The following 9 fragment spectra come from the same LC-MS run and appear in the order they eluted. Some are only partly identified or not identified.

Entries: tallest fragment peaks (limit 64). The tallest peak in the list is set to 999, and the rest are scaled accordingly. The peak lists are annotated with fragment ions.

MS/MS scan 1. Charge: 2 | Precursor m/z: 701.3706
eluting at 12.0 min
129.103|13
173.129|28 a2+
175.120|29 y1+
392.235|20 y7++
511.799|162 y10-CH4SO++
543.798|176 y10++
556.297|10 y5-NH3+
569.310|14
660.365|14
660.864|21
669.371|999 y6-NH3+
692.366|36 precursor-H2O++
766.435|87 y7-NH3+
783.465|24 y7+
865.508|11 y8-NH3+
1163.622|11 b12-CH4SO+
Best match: SIDGM[Oxidation]VPIGRGQR
ID confidence: very likely
Other contenders: none in contention
Modified residues: oxidation on M5; Chemical formula: C57H100N20O19S

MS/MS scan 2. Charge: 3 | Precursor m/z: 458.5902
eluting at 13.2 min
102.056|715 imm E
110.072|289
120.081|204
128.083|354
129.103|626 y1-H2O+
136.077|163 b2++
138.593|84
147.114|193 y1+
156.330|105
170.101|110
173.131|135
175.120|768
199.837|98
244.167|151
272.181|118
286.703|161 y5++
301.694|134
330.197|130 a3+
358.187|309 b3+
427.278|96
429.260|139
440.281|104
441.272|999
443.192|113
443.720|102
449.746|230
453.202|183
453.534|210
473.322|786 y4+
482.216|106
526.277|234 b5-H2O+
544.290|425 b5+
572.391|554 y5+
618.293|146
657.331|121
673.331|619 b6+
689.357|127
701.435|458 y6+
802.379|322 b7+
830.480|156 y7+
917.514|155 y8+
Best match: RNSVSEEVGRLK
ID confidence: near certain
Other contenders: none in contention
Modified residues: none; Chemical formula: C56H100N20O20

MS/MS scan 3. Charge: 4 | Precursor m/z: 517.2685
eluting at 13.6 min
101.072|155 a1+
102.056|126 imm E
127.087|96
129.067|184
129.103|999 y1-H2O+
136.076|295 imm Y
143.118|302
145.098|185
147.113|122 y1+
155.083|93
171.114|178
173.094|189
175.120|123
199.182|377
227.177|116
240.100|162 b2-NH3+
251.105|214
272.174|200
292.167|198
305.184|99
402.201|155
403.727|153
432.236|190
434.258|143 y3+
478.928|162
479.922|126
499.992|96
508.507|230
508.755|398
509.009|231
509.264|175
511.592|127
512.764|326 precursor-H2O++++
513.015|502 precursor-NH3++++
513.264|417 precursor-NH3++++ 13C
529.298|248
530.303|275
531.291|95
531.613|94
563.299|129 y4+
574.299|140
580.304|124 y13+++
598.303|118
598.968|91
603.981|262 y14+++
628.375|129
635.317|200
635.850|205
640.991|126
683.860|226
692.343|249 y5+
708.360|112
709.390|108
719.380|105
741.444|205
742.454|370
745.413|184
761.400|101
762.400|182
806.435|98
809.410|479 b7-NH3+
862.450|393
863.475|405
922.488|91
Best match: QQAEQIKKEYQEEMRK
ID confidence: very likely
Other contenders: none in contention
Modified residues: none; Chemical formula: C87H144N26O30S

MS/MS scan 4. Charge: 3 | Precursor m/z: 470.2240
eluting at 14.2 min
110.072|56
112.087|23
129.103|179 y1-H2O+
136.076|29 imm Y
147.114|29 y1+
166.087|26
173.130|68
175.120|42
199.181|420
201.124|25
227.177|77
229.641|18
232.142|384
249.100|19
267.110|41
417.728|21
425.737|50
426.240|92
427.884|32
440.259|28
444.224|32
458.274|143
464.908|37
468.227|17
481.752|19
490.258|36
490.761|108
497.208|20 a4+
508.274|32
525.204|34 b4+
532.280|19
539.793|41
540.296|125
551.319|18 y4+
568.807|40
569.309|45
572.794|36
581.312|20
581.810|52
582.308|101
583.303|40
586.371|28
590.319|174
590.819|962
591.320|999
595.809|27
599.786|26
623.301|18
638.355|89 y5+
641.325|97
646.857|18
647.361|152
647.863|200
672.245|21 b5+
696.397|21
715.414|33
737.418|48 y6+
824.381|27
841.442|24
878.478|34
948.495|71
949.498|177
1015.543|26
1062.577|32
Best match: VM[Oxidation]DYM[Oxidation]VSEFKK
ID confidence: very likely
Other contenders: none in contention
Modified residues: oxidation on M2 and oxidation on M5; Chemical formula: C62H97N13O20S2
Apparently also in the isolation window: KHEHYEKPSVR, 3+, precursor 470.58. Ions: 175.120: y1+ | 458.274: y4+ | 586.371: y5+ | 715.414: y6+ | 878.478: y7+ | 1015.543: y8+

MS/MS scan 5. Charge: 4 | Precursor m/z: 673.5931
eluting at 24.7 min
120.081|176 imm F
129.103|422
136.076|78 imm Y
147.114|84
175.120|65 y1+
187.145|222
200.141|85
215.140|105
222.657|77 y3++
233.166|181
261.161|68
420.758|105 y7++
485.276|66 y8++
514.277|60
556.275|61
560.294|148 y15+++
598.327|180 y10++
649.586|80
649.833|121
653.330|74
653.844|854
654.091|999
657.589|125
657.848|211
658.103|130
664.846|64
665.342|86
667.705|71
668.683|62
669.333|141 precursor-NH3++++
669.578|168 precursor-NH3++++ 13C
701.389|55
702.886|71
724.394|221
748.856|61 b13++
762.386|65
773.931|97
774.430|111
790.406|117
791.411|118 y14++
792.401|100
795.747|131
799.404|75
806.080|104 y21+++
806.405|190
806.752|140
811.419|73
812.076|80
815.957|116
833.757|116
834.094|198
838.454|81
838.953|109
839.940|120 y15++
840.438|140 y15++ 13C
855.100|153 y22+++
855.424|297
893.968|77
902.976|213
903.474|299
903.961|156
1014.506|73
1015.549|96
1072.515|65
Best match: KM[Oxidation]GFDRVYPPGTMPEEPIADLRR
ID confidence: likely
Other contenders: KMGFDRVYPPGTM[Oxidation]PEEPIADLRR (long shot)
The site of the modification is ambiguous.

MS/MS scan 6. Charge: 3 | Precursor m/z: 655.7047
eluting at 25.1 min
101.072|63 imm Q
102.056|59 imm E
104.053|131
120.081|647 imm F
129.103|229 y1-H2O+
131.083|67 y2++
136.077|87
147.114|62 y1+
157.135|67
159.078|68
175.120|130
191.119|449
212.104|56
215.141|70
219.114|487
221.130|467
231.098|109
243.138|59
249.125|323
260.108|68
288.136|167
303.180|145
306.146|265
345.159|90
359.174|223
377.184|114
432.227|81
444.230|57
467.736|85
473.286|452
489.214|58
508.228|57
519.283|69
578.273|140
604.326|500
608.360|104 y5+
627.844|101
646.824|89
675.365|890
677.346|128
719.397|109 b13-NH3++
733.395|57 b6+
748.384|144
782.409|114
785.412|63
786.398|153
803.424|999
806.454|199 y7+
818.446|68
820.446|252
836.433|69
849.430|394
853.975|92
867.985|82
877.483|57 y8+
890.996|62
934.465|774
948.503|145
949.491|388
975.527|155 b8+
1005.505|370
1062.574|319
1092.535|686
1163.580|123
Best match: KIFSQELEIAPTPLHNK
ID confidence: very likely
Other contenders: none in contention
Modified residues: none; Chemical formula: C90H145N23O26
Apparently also in the isolation window: FASAMQAMGIQR, 2+, precursor 655.82. Ions: 175.120: y1+ | 219.114: b2+ | 303.180: y2+ | 306.146: b3+ | 377.184: b4+ | 473.286: y4+ | 508.228: b5+ | 604.326: y5+ | 675.365: y6+ | 803.424: y7+ | 934.465: y8+ | 1005.505: y9+ | 1092.535: y10+ | 1163.580: y11+

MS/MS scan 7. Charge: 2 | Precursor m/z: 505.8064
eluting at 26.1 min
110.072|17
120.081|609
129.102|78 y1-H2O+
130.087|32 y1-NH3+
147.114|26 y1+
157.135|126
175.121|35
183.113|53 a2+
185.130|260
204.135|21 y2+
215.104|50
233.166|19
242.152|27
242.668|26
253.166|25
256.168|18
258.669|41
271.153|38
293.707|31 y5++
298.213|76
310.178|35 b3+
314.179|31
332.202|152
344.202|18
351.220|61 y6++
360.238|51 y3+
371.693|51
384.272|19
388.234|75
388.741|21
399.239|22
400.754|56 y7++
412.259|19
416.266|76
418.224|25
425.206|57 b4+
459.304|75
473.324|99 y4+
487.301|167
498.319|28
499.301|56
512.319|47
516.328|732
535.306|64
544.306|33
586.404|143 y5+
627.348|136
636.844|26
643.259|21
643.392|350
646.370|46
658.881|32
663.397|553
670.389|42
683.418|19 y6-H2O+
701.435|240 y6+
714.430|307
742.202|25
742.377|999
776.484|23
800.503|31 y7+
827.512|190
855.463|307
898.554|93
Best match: [Gln->pyro-Glu]-QVVDLIRGK
ID confidence: very likely
Other contenders: none in contention
Modified residues: cyclisation to pyroglutamate on the N-terminus; Chemical formula: C45H79N13O13
Apparently also in the isolation window: LREIDDLFGGRVK, 3+, precursor 506.62. Ions: 399.239: b3+ | 459.304: y4+ | 512.319: b4+ | 516.328: y5+ | 627.348: b5+ | 663.397: y6+ | 742.377: b6+ | 776.484: y7+ | 855.463: b7+

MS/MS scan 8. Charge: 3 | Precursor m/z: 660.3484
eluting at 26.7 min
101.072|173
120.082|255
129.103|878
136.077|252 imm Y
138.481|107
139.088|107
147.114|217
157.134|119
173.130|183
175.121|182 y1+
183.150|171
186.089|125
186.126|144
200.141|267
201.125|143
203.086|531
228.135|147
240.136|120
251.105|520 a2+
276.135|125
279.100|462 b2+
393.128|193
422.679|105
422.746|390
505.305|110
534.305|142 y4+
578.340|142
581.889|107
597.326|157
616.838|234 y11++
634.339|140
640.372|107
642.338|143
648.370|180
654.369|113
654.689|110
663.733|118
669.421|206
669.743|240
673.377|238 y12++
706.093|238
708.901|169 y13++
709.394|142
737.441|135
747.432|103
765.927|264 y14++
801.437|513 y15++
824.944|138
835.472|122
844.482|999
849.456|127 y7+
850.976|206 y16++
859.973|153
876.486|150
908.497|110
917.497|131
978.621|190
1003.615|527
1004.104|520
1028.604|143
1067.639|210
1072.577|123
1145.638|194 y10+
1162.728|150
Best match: DYVANALSPAKVTDVYPR
ID confidence: near certain
Other contenders: none in contention
Modified residues: none; Chemical formula: C89H139N23O28

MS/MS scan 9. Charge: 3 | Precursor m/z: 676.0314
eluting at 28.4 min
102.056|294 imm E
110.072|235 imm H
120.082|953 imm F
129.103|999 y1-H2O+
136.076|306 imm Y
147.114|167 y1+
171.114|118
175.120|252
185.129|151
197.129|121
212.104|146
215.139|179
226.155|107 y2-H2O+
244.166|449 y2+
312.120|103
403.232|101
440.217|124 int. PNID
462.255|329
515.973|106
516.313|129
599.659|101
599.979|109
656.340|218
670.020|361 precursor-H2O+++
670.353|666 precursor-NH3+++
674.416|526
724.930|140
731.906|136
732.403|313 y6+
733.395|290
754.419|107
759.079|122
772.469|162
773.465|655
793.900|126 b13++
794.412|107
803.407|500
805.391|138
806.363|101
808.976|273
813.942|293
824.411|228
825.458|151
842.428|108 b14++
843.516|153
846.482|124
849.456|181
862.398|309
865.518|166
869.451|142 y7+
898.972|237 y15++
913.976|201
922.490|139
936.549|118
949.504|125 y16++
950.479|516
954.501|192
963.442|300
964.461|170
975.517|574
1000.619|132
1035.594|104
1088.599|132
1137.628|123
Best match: KTPNIDEVFIHYEPVPK
ID confidence: near certain
Other contenders: none in contention
Modified residues: none; Chemical formula: C95H144N22O27
Apparently also in the isolation window: LRGDDVFFLTGTDENAQK, 3+, precursor 676.00. Ions: 656.340: b6+ | 803.407: b7+ | 862.398: y8+ | 950.479: b8+ | 963.442: y9+

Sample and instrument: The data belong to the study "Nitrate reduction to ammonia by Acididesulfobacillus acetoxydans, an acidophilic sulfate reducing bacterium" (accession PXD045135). Material from Acididesulfobacillus acetoxydans was analysed. Recorded for this sample: strain: DSM 29876; material: cells; medium: anoxic basal medium with glycerol and yeast extract; time: mid-exponential phase; treatment: sulfate as electron acceptor (20 mM sulfate). Proteins were cut into peptides with trypsin. Fragment spectra were generated by HCD and measured on Orbitrap Exploris 480.